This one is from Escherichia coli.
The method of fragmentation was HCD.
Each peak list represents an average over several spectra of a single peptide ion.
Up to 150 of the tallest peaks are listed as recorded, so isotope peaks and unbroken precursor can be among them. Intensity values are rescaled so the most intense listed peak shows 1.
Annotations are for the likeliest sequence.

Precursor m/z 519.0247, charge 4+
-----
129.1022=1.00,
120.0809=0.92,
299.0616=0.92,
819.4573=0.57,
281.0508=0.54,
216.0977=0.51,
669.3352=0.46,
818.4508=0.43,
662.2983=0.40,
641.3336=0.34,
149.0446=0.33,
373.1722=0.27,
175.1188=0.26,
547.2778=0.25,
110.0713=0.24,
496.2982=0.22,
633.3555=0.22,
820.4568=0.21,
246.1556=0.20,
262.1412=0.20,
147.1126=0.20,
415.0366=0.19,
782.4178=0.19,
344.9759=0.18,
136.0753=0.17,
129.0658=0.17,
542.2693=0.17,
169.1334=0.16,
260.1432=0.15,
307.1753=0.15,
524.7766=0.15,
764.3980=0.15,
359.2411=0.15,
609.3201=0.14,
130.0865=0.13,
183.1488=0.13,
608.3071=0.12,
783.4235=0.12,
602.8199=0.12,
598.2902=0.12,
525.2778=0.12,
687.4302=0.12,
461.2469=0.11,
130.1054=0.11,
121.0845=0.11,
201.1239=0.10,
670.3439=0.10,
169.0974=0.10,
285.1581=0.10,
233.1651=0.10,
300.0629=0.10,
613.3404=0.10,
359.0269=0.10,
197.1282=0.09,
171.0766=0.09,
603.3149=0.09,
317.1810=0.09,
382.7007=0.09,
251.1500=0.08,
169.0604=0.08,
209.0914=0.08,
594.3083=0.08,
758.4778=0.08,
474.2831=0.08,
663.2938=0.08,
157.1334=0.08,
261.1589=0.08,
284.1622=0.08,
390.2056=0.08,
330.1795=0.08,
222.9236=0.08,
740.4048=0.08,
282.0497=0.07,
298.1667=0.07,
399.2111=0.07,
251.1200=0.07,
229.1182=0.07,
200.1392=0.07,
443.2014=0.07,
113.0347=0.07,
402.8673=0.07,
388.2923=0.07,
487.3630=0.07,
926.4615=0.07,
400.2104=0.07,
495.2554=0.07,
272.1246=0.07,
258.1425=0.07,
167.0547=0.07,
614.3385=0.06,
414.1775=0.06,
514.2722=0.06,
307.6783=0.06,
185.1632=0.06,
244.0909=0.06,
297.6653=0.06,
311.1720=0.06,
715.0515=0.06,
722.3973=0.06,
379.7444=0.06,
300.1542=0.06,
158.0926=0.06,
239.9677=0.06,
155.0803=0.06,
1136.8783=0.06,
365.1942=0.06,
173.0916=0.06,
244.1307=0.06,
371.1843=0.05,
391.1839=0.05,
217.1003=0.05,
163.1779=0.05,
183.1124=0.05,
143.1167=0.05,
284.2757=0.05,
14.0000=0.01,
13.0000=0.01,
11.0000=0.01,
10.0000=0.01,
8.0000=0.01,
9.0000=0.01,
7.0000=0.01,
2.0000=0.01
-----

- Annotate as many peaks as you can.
  y1 +R at 175.12, y2 +A at 246.16, y3 +I at 359.24, y4 +H at 496.30, y5 +H at 633.36, y5(2+) at 317.18, y6 +M at 764.40, y6(2+) at 382.70, y9(2+) +GNL at 524.78, y11(2+) +GV at 602.82, b4 at 443.20, b5 +V at 542.27, b6 +V at 641.33, b7 +V at 740.40, b9 +EG at 926.46, y1-NH3 at 158.09, y11-NH3(2+) at 594.31, b7-H2O at 722.40, a5 at 514.27, a6 at 613.34, imm H at 110.07, y9(2+) iso1 at 525.28, y11(2+) iso1 at 603.31, a6 iso1 at 614.34

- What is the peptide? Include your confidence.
  DNGRVVVEGVGNLMHHIAR
Chance of being right: 0.99

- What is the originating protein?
  GTP pyrophosphokinase (relA, P0AG20), residues 593 to 611.

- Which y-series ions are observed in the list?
  y1, y2, y3, y4, y5, y6, y9 and y11.